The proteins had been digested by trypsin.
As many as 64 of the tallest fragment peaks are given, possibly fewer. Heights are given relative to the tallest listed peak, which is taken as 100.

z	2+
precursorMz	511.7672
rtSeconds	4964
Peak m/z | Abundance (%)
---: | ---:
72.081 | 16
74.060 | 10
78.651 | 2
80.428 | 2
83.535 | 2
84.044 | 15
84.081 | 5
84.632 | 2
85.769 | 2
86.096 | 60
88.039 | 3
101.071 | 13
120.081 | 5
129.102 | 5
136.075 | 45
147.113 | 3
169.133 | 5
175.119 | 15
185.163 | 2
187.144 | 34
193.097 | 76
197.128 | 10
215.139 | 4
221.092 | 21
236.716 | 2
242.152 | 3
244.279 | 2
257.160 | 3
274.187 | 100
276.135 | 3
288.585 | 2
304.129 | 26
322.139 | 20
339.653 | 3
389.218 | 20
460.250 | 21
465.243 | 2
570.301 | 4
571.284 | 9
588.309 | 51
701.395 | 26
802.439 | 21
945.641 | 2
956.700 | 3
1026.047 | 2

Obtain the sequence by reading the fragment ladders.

Precursor: m/z 511.7672; charge: 2+; neutral mass: 1021.520 Da.

y series, read from the C-terminus, starting from water plus a proton (19.018):
y1 175.119: +156.101 = R
y2 274.187: +99.068 = V
y3 389.218: +115.031 = D
y4 460.250: +71.032 = A
y5 588.309: +128.059 = Q
y6 701.395: +113.086 = L/I
y7 802.439: +101.044 = T
From the final y ion to the whole peptide (MH+): 220.09 = a mass that would fit G + Y

b series, read from the N-terminus, beginning at a proton (1.007):
b2 221.092: +220.085 = a mass that would fit G + Y
b3 322.139: +101.047 = T

Combined: {220.085}TLQADVR. These steps give only the mass of each gap. L = Leu or Ile.

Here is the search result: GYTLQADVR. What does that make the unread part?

GY accounts for the 220.085 gap (calc. 220.085).
Total: 1021.519 Da calculated, 1021.520 Da from the precursor.

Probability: 99%
Labelled peaks:
Imm-V 72.081
Imm-T 74.060
Imm-Q-NH3 84.044
Imm-L/I 86.096
Imm-D 88.039
Imm-Q 101.071
Imm-Y 136.075
y1 175.119
int. TL-CO 187.144
a2 193.097
int. TL-H2O 197.128
int. TL 215.139
b2 221.092
y2-NH3 257.160
y2 274.187
b3-H2O 304.129
b3 322.139
y3 389.218
y4 460.250
y5-H2O 570.301
y5-NH3 571.284
y5 588.309
y6 701.395
y7 802.439